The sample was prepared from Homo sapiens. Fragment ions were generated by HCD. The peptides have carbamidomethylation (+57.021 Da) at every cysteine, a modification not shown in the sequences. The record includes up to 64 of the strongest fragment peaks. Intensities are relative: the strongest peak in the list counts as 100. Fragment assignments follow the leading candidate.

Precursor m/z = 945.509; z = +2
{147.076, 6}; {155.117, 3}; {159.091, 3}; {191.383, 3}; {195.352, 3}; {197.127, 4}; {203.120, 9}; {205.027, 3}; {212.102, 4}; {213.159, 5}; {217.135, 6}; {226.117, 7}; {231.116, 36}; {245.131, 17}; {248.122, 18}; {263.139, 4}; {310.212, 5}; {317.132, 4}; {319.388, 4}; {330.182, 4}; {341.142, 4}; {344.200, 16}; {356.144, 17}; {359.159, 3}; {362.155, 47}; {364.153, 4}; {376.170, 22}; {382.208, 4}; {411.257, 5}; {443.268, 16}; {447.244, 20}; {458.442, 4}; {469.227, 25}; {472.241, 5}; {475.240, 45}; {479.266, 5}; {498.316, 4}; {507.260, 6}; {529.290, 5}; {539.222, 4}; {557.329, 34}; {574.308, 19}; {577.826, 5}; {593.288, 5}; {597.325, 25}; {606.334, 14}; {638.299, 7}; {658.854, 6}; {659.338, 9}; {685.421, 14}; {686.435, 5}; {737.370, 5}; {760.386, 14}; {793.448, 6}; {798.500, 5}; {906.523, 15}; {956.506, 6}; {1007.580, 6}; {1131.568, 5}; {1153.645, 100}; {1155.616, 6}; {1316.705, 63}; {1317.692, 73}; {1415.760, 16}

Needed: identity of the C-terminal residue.
Q = glutamine.

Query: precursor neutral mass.
The calculation (m/z − 1.00728) × 2 returns 1889.003 Da.

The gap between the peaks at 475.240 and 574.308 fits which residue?
Gap: 99.068 | Match: valine (V) | Residue mass: 99.068

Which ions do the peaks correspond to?
147.076 y1 +Q | 248.122 y2 +T | 557.329 y5 +PVL | 685.421 y6 +K | 798.500 y7 +L | 1153.645 y10 +PEE | 1316.705 y11 +Y | 658.854 y11 2+ | 1415.760 y12 +V | 231.116 b2 +VM | 362.155 b3 +M | 475.240 b4 +L | 574.308 b5 +V | 737.370 b6 +Y | 203.120 a2 | 447.244 a4 | 197.127 internal PV | 213.159 internal LV | 217.135 internal ML-CO | 245.131 internal ML | 263.139 internal VY | 310.212 internal PVL | 344.200 internal MLV | 356.144 internal PEE | 376.170 internal MML | 411.257 internal PVLT | 469.227 internal PEEL | 507.260 internal MLVY | 597.325 internal PEELK

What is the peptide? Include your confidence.
#1 VMMLVYPEELKPVLTQ: almost certain, 99%

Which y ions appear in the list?
y1, y2, y5, y6, y7, y10, y11 and y12.

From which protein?
Telomere-associated protein RIF1 (RIF1, Q5UIP0), residues 942 to 957.

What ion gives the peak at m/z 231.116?
At m/z 231.116: b2, corresponding to the first 2 residues (VM), charge 1+.